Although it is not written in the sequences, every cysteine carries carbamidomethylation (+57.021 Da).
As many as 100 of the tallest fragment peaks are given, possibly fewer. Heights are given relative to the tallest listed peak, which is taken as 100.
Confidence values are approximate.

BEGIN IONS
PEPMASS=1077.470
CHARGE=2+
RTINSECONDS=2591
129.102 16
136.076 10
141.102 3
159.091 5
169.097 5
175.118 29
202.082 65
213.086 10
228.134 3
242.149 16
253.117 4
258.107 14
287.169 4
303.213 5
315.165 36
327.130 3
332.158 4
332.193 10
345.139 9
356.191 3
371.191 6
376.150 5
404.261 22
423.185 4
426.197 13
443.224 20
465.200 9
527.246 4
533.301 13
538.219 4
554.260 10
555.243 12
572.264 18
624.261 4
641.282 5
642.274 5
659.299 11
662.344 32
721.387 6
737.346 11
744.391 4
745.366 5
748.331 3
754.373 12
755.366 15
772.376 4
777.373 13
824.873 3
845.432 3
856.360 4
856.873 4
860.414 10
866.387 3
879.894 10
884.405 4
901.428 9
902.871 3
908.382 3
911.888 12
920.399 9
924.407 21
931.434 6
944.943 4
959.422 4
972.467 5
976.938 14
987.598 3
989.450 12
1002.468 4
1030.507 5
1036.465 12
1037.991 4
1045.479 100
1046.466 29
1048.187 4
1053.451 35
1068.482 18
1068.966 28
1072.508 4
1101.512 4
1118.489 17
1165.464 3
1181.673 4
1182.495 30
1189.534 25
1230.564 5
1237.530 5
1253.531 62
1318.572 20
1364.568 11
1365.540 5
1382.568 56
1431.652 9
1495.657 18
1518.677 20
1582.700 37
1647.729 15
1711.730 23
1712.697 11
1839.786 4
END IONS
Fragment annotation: 175.12 [y1], 303.21 [y2], 404.26 [y3], 533.30 [y4], 662.34 [y5], 777.37 [y6], 924.41 [y7], 1053.45 [y8], 1182.50 [y9], 1253.53 [y10], 1382.57 [y11], 1495.66 [y12], 748.33 [y12^2+], 1582.70 [y13], 1711.73 [y14], 856.36 [y14^2+], 1839.79 [y15], 920.40 [y15^2+], 976.94 [y16^2+], 202.08 [b2], 315.17 [b3], 443.22 [b4], 572.26 [b5], 659.30 [b6], 772.38 [b7], 901.43 [b8], 972.47 [b9], 1101.51 [b10], 860.41 [y7-64], 989.45 [y8-64], 1118.49 [y9-64], 1165.46 [y9-17], 1189.53 [y10-64], 1318.57 [y11-64], 1364.57 [y11-18], 1365.54 [y11-17], 1431.65 [y12-64], 1647.73 [y14-64], 911.89 [y15-17^2+], 944.94 [y16-64^2+], 426.20 [b4-17], 554.26 [b5-18], 555.24 [b5-17], 641.28 [b6-18], 642.27 [b6-17], 754.37 [b7-18], 884.41 [b8-17], 287.17 [a3], 744.39 [a7], 1045.48 [precursor-64^2+], 1068.48 [precursor-18^2+], 1068.97 [precursor-17^2+], 228.13 [int. NL], 242.15 [int. LQ], 258.11 [int. QE], 327.13 [int. QES-18], 345.14 [int. QES], 356.19 [int. NLQ], 371.19 [int. LQE]
ID: SNLQESLEAEEM(+15.99)DEETKR - strong
PTMs: oxidation on M12; Chemical formula: C85H140N24O39S; Calculated monoisotopic mass: 2152.9430 Da; Backbone bonds with an ion: 16 of 17; Protein match: Zinc finger FYVE domain-containing protein 1 (ZFYVE1, Q9HBF4); Protein's organism: Homo sapiens; Order not fixed by the main ion series: S1-N2

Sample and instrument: This sample is of Homo sapiens origin. Spectra were acquired by HCD fragmentation.